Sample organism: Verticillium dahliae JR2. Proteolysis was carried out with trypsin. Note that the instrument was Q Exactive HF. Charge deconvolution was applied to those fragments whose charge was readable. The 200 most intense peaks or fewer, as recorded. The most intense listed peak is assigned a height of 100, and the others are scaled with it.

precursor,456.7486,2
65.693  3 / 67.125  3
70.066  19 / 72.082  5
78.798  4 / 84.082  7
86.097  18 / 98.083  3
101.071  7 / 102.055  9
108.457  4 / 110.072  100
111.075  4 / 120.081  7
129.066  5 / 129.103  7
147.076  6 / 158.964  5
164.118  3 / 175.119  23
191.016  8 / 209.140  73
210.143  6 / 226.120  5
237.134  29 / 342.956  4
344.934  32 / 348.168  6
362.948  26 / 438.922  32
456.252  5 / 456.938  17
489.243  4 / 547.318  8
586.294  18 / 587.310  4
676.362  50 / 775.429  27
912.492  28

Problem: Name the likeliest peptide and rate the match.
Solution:
- HVETSLAR: 95%

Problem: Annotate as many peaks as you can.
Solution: 72.082 Imm-V | 86.097 Imm-L/I | 102.055 Imm-E | 110.072 Imm-H | 111.075 Imm-H isotope | 175.119 y(1) | 209.140 a(2) | 210.143 a(2) isotope | 237.134 b(2) | 348.168 b(3)-H2O | 547.318 y(5) | 676.362 y(6) | 775.429 y(7) | 912.492 precursor

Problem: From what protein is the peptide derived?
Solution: Alpha-1,4 glucan phosphorylase (VDGE_08981, A0A444S5B1), residues 132 to 139; the same sequence is also encoded elsewhere (other genes: 1).

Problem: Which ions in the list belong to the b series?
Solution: b2.